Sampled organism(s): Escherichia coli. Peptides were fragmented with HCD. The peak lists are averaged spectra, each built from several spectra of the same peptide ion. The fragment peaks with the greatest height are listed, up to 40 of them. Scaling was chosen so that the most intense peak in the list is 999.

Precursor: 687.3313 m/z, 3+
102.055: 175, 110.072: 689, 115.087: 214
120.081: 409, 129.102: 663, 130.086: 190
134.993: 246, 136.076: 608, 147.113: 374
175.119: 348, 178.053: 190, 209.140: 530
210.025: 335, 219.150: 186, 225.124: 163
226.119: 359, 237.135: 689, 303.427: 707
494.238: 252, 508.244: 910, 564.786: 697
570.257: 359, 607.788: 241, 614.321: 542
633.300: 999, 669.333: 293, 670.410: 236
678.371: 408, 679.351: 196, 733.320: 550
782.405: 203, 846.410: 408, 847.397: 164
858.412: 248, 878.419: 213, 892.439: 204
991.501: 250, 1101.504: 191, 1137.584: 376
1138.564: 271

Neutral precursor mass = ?
Multiplying (m/z − 1.00728) by 3 gives a neutral mass of 2058.972 Da.

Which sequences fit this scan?
1. RYPSEPQENLLYFM(+15.99)EK [99%]

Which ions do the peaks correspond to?
| m/z | ion |
|---|---|
| 147.113 | y1 |
| 570.257 | y4 |
| 733.320 | y5 |
| 846.410 | y6 |
| 633.300 | b5 |
| 858.412 | b7 |
| 494.238 | b8++ |
| 1101.504 | b9 |
| 607.788 | b10++ |
| 129.102 | y1-H2O |
| 130.086 | y1-NH3 |
| 669.333 | y5-CH4SO |
| 782.405 | y6-CH4SO |
| 1138.564 | y9-CH4SO |
| 102.055 | Imm-E |
| 120.081 | Imm-F |
| 136.076 | Imm-Y |